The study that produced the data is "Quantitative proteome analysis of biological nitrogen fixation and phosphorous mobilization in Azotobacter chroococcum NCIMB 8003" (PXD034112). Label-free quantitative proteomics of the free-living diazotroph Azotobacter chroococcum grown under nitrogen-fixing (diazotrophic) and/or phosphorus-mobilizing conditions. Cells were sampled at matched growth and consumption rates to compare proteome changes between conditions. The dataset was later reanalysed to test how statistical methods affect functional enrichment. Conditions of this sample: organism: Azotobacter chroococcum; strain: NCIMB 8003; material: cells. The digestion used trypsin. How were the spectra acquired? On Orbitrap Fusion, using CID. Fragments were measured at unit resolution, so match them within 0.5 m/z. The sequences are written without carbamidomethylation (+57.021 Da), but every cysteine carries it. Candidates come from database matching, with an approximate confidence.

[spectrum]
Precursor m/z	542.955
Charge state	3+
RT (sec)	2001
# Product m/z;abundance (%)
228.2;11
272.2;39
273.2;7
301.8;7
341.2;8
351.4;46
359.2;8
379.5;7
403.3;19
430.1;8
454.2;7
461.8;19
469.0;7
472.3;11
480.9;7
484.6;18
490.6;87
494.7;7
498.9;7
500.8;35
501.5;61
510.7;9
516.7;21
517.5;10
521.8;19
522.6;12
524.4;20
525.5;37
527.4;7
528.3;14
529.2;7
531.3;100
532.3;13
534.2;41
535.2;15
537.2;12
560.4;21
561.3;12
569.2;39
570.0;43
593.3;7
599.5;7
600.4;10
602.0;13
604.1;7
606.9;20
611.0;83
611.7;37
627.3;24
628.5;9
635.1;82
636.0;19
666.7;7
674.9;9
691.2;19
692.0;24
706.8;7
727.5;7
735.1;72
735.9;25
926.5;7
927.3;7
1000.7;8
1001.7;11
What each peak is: 531.3 -> y(4); 490.6 -> y(13)+++; 635.1 -> y(11)++; 735.1 -> y(13)++; 351.4 -> y(6)++; 569.2 -> y(10)++; 500.8 -> y(9)++; 627.3 -> b(6); 524.4 -> y(14)+++; 403.3 -> y(3); 691.2 -> y(12)++; 532.3 -> y(4) M+1; 537.2 -> precursor-H2O+++; 228.2 -> b(3)-H2O; 472.3 -> b(5)-H2O; 359.2 -> b(4); 1000.7 -> y(9); 341.2 -> b(4)-H2O; 926.5 -> b(9)
Top candidate: GTSLMHPSDVAKVER
Est. probability: 99%
Modified residues: none
Backbone bonds with an ion: 9 of 14
Neutral mass: 1625.843 Da